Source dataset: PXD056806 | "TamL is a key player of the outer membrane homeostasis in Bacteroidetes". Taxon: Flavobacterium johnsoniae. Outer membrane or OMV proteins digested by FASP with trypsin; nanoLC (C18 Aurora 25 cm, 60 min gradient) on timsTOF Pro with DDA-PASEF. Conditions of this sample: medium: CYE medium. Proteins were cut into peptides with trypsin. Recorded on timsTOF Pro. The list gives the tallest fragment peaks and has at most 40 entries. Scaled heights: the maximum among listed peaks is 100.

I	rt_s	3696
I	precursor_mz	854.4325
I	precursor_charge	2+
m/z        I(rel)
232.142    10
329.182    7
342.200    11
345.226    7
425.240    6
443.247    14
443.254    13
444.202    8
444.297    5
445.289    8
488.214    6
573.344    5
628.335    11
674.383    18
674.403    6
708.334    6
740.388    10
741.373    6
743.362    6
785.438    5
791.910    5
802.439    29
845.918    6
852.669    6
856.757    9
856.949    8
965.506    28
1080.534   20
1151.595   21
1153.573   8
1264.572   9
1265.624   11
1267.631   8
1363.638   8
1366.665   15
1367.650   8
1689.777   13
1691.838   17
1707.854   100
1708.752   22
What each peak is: 232.14 y_2+; 345.23 y_3+; 444.30 y_4+; 573.34 y_5+; 674.38 y_6+; 802.44 y_7+; 965.51 y_8+; 1080.53 y_9+; 1265.62 y_11+; 1366.67 y_12+; 740.39 y_13++; 342.20 b_3+; 443.25 b_4+; 628.34 b_6+; 743.36 b_7+; 1264.57 b_11+; 1363.64 b_12+; 425.24 b_4-H2O+; 845.92 precursor-NH3++; 1707.85 precursor+; 329.18 int. ITN; 443.25 int. TEVL
Possible peptides: {"LDITNAN(+0.98)YQTEVLGR": "high"}
Mods: deamidation on N7 | Molecular formula: C73H118N20O27 | Calculated mass: 1706.8475 Da | Intensity explained: 67% | Cleavages seen: 11 of 14 | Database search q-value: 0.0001 | Protein match: TonB-linked outer membrane protein, SusC/RagA family (SAMN05444388_101374, A0A1M5GE35) | Neutral mass: 1706.850 Da | Order taken from the database: L1-D2, N5-A6, G14-R15